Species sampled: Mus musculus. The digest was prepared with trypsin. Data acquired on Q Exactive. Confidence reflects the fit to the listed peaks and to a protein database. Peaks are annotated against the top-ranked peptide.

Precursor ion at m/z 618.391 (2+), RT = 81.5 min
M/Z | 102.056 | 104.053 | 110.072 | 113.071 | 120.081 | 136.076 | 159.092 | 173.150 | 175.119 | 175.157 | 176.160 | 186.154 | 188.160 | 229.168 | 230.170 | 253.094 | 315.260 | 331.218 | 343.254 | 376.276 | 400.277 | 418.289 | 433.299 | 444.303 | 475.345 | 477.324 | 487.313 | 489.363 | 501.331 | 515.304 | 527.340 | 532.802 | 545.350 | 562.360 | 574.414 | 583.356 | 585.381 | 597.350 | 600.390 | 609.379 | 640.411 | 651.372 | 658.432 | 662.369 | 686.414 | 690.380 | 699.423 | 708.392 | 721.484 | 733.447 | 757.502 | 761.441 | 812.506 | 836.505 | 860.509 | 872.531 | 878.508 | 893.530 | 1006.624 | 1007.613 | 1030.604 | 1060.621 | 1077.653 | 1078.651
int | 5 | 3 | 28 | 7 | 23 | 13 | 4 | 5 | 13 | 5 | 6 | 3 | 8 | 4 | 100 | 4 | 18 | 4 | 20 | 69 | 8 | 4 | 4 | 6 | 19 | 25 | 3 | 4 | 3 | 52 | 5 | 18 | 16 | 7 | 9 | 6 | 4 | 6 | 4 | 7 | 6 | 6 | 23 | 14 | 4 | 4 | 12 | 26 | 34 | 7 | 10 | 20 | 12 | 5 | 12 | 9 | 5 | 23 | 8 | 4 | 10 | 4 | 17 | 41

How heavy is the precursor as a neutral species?
M = (m/z − 1.00728) × 2 = 1234.767 Da.

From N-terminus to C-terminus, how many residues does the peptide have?
Its length is 7 residues.

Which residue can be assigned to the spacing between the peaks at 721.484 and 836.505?
The gap comes to 115.021. The residue that fits is aspartate (D), residue mass 115.027.

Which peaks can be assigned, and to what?
120.08: imm. F, 230.17: intact tag, 315.26: a1, 343.25: b1, 376.28: y1, 400.28: b2, 475.35: y2, 487.31: a3, 515.30: b3, 574.41: y3, 662.37: b4, 721.48: y4, 733.45: a5, 761.44: b5, 836.51: y5, 860.51: b6, 893.53: y6

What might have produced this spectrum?
[TMT6plex]-IGDFVVK[TMT6plex], 99%